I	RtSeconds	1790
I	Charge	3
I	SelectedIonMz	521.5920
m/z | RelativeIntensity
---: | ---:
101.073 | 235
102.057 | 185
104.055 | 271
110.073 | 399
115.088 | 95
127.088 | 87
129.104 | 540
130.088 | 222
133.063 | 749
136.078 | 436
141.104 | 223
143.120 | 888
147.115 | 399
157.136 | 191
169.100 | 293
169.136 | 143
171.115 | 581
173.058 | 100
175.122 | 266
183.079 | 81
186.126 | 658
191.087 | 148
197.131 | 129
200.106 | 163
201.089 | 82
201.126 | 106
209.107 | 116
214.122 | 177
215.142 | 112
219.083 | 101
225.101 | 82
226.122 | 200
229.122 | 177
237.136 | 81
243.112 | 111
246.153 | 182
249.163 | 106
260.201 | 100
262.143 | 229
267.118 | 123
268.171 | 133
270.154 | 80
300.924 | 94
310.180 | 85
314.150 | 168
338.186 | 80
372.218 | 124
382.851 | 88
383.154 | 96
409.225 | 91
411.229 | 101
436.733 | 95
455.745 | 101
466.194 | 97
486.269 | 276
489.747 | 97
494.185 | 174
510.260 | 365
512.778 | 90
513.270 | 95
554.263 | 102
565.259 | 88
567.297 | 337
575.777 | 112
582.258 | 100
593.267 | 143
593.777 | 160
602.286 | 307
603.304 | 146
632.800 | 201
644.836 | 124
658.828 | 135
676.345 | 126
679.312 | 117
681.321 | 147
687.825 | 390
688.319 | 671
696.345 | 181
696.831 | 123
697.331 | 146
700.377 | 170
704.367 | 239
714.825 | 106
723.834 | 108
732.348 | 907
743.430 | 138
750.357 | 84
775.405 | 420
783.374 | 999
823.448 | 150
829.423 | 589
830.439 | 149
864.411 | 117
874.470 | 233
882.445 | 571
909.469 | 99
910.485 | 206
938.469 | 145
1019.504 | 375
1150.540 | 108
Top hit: VAQNMHVSEGTAYR - 0.99
Modified residues: none
Calculated mass: 1561.7307 Da
Share of listed intensity explained: 45%
Cleavages seen: 12 of 13
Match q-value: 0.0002
Source protein: CBS domain-containing protein (BTBSAS_10193, A0A1D2KCF5)
Stretches of unproven order: G10-T11
Peak labels:
  783.374 y7
  732.348 y13^2
  143.120 a2
  688.319 y12-NH3^2
  171.115 b2
  882.445 y8
  136.078 immonium Y
  110.073 immonium H
  687.825 y12-H2O^2
  1019.504 y9
  510.260 y9^2
  567.297 y5
  104.055 immonium M
  175.122 y1
  101.073 immonium Q
  632.800 y11^2
  102.057 immonium E
  696.345 y6
  314.150 AQN internal
  200.106 AQ internal
  681.321 b6
  697.331 y12^2 13C
  696.831 y12^2
  679.312 y6-NH3
  575.777 y10^2
  243.112 QN internal
  1150.540 y10
  723.834 y13-NH3^2
  383.154 NMH internal
  409.225 y3
  237.136 HV internal
  338.186 y2

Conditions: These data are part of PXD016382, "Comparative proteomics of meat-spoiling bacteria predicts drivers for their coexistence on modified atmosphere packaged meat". Sample conditions: material: bacterial cells; medium: meat simulation medium; time: exponential growth phase. Enzyme used for proteolysis: trypsin. Peptides were fragmented with HCD and the spectra were recorded on Q Exactive HF-X.